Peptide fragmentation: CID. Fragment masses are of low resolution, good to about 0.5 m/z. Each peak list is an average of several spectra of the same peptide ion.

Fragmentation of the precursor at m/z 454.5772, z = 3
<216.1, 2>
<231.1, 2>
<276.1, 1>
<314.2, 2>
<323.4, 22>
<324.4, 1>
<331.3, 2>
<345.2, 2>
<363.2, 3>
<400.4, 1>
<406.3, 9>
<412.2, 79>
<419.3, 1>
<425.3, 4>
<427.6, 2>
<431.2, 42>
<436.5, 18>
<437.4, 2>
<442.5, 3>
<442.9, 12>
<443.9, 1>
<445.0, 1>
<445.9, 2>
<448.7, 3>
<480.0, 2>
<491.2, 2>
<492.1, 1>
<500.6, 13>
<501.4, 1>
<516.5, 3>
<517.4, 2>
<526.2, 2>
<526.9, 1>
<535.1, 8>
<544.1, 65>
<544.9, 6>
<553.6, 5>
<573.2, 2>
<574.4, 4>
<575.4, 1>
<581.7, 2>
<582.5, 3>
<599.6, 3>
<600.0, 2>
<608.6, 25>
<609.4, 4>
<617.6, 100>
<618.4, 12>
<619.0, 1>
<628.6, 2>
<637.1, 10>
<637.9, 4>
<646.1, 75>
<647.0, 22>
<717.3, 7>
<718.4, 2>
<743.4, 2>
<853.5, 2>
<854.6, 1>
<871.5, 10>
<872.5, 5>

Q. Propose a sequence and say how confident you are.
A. AGFSKPEASRPSK, 99%

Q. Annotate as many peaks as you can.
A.
  323.4 y6++
  331.3 y3
  363.2 b4
  412.2 y11+++
  431.2 y12+++
  436.5 y8++
  500.6 y9++
  516.5 b10++
  544.1 y10++
  574.4 y5
  575.4 y5 M+1
  608.6 b12++ or y11-H2O++
  617.6 y11++
  637.1 y12-H2O++
  646.1 y12++
  717.3 b7
  718.4 b7 M+1
  871.5 y8
  872.5 y8 M+1

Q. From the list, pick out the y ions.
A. y3, y5, y6, y8, y9, y10, y11 and y12.

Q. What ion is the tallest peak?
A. The ion y11++ accounts for m/z 617.6: the last 11 residues (FSKPEASRPSK), charge 2+.